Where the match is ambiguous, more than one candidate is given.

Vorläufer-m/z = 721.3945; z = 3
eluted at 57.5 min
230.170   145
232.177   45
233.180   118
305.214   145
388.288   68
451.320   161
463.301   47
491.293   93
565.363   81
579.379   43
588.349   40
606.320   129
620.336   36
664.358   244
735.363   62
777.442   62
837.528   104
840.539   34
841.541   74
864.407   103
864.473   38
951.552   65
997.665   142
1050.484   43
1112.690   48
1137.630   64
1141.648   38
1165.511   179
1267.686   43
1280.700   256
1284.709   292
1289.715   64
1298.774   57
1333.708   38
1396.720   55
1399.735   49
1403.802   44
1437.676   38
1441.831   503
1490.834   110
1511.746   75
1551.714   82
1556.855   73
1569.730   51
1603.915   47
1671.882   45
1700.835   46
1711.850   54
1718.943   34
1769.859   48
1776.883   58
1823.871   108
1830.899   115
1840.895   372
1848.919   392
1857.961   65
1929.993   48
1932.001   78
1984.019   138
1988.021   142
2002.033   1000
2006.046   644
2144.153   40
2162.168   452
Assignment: [TMTpro]-WDEEWDK[TMTpro]NK[TMTpro] [near certain, 99%]
Modifications: a TMTpro tag on the N-terminus, a TMTpro tag on K7 and a TMTpro tag on K9; Calculated monoisotopic mass: 2161.1626 Da; Mass error: -0.4 ppm; Share of listed intensity explained: 23%; Bond coverage: 8 of 8; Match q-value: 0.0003; Precursor neutral mass: 2161.162 Da
Fragment ions:
230.170   145 [unassigned]
232.177   45 [unassigned]
233.180   118 [unassigned]
305.214   145 [tag ion]
388.288   68 [unassigned]
451.320   161 [y1]
463.301   47 [a1]
491.293   93 [b1]
565.363   81 [y2]
579.379   43 [unassigned]
588.349   40 [unassigned]
606.320   129 [b2]
620.336   36 [unassigned]
664.358   244 [unassigned]
735.363   62 [b3]
777.442   62 [unassigned]
837.528   104 [unassigned]
840.539   34 [unassigned]
841.541   74 [unassigned]
864.407   103 [b4]
864.473   38 [unassigned]
951.552   65 [unassigned]
997.665   142 [y3]
1050.484   43 [b5]
1112.690   48 [y4]
1137.630   64 [unassigned]
1141.648   38 [unassigned]
1165.511   179 [b6]
1267.686   43 [unassigned]
1280.700   256 [unassigned]
1284.709   292 [unassigned]
1289.715   64 [unassigned]
1298.774   57 [y5]
1333.708   38 [unassigned]
1396.720   55 [unassigned]
1399.735   49 [unassigned]
1403.802   44 [unassigned]
1437.676   38 [unassigned]
1441.831   503 [unassigned]
1490.834   110 [unassigned]
1511.746   75 [unassigned]
1551.714   82 [unassigned]
1556.855   73 [y7]
1569.730   51 [unassigned]
1603.915   47 [unassigned]
1671.882   45 [y8]
1700.835   46 [unassigned]
1711.850   54 [b8]
1718.943   34 [unassigned]
1769.859   48 [unassigned]
1776.883   58 [unassigned]
1823.871   108 [unassigned]
1830.899   115 [unassigned]
1840.895   372 [unassigned]
1848.919   392 [unassigned]
1857.961   65 [unassigned]
1929.993   48 [unassigned]
1932.001   78 [unassigned]
1984.019   138 [unassigned]
1988.021   142 [unassigned]
2002.033   1000 [unassigned]
2006.046   644 [unassigned]
2144.153   40 [unassigned]
2162.168   452 [precursor]

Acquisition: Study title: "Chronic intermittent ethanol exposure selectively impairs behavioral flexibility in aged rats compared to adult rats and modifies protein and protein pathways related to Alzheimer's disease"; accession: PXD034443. In terms of species, the sample is from Rattus norvegicus. The sample: material: hippocampus; time: aged (70 weeks old at start); tmt mix: ethanol gavage and water gavage rats; fraction: 2. Digestion protease: trypsin. The instrument was Q Exactive HF.